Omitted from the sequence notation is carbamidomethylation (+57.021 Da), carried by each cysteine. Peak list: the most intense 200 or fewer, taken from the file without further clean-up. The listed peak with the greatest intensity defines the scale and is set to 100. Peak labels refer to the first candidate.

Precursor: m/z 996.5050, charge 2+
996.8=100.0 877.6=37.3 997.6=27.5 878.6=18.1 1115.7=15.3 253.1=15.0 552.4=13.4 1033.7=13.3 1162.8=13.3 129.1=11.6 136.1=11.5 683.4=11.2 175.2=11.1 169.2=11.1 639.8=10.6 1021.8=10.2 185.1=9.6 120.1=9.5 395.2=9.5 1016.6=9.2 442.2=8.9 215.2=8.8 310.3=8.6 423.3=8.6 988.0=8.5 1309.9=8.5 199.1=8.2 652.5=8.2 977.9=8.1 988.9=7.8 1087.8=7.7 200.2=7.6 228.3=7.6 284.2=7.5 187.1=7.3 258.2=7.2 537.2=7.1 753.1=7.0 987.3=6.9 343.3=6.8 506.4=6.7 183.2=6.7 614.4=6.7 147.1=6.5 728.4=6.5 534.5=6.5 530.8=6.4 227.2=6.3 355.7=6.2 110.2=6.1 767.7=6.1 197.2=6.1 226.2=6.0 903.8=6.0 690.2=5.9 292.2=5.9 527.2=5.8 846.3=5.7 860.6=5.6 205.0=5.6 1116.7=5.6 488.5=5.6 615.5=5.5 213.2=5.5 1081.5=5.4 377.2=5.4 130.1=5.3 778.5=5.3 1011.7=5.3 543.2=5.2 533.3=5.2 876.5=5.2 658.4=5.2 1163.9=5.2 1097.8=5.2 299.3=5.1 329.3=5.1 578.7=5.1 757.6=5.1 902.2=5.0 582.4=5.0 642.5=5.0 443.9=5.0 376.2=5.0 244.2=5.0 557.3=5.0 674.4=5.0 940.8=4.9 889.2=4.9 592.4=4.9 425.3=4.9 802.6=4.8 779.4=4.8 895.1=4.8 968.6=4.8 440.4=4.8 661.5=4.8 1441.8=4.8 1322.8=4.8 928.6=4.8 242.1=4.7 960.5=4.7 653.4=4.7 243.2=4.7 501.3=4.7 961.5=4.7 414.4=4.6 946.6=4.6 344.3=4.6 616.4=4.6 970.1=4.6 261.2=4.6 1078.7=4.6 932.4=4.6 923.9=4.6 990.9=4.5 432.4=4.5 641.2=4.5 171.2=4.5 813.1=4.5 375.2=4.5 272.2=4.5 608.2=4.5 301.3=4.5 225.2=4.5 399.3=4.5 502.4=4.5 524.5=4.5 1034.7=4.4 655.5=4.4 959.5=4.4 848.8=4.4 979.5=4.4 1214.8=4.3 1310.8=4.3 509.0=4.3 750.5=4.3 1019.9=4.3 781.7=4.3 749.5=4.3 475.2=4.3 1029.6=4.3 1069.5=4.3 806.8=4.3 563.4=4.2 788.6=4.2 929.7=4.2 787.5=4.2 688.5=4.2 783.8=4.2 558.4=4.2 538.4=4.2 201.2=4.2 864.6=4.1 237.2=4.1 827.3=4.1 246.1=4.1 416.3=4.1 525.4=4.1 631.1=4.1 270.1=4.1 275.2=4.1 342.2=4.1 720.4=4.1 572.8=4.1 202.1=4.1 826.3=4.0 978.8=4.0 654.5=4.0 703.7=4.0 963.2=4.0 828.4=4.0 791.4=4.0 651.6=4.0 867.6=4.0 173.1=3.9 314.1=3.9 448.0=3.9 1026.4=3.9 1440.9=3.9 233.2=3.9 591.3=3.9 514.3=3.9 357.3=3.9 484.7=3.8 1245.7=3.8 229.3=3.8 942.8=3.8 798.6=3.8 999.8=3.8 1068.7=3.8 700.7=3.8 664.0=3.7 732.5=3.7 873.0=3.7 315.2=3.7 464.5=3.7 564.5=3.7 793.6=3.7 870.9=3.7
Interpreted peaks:
175.2	y1
652.5	y6
877.6	y8
1033.7	y10
1162.8	y11
1309.9	y12
1440.9	y13
253.1	b2
310.3	b3
423.3	b4
552.4	b5
683.4	b6
959.5	b8
1115.7	b10
860.6	y8-NH3
292.2	b3-H2O
225.2	a2
120.1	imm(F)
878.6	y8 iso1
1034.7	y10 iso1
1116.7	b10 iso1
1163.9	y11 iso1
1310.8	y12 iso1
Peptide candidates:
  HDGLEMFEGVPQPLPVAR 99%
Theoretical neutral mass: 1990.9935 Da
Mass error: +1.0 ppm
Explained intensity: 18%
Cleavages seen: 10 of 17

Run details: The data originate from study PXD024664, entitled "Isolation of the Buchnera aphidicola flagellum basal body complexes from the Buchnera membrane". Biological source: Buchnera aphidicola str. APS (Acyrthosiphon pisum). Peptides were generated by digestion with trypsin. These spectra were measured on Orbitrap Fusion. MS2 resolution: low (0.5 m/z tolerance).